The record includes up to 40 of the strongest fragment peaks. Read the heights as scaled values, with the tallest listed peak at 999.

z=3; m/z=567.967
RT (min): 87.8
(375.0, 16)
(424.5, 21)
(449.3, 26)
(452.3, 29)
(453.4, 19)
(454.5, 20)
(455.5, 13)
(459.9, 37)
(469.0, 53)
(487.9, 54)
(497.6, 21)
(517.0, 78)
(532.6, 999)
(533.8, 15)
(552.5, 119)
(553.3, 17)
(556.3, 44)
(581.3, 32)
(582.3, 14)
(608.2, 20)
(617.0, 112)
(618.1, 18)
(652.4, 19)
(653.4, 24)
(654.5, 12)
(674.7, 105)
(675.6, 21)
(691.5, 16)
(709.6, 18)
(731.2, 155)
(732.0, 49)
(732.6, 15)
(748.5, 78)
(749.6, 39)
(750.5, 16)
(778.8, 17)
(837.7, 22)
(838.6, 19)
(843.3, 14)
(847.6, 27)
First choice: QILDEAGKVGELC(pam)AGK, more likely than not, 70%
Peak labels: y_4 = 449.3, y_7 = 748.5, y_8 = 847.6, y_8^2 = 424.5, y_10^2 = 517.0, y_11^2 = 552.5, y_12^2 = 617.0, y_13^2 = 674.7, y_14^2 = 731.2, b_4-H2O = 452.3, b_5-H2O = 581.3, b_6-NH3 = 653.4, b_5-H2O isotope = 582.3, b_6-NH3 isotope = 654.5, y_7 isotope = 749.6

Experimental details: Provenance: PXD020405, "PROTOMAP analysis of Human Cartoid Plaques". Organism of origin: Homo sapiens. Experimental condition: material: carotid atherosclerotic plaque tissue; clinical group: carotid atherosclerosis; method: SDS-PAGE in-gel tryptic digest, label-free LC-MS/MS; fraction: gel band 4. Proteins were cut into peptides with trypsin. Fragmentation by CID. MS2 resolution: low (0.5 m/z tolerance).